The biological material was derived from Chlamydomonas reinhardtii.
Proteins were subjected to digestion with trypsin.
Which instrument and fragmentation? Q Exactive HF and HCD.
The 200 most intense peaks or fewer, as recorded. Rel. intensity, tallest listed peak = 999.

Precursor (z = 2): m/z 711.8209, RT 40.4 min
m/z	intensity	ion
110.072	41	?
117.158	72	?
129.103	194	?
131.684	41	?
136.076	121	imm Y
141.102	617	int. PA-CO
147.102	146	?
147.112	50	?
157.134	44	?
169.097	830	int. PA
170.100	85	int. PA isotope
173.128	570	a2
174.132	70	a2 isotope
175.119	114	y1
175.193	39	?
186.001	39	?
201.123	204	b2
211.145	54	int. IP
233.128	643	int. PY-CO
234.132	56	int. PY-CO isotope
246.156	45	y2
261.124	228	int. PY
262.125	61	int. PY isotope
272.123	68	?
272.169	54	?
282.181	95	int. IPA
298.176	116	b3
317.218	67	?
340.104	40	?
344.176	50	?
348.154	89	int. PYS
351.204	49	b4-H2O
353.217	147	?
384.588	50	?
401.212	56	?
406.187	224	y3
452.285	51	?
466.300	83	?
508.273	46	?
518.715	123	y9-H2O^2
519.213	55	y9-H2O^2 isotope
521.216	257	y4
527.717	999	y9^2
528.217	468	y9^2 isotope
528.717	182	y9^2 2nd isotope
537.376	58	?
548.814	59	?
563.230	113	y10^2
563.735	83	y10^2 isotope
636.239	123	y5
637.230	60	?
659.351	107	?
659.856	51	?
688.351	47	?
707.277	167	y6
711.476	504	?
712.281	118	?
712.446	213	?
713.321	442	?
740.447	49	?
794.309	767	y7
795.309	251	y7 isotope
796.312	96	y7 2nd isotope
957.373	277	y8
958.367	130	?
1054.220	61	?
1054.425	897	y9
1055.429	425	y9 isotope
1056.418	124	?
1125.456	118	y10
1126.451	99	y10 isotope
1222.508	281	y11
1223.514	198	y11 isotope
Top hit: SIPAPYSADDC[+57.0215]AR 0.99
Mods: carbamidomethylation on C11
Calculated mass: 1421.6245 Da
Error: +1.9 ppm
Share of listed intensity explained: 75%
Backbone bonds with an ion: 11 of 12
Termini: one end was not made by the enzyme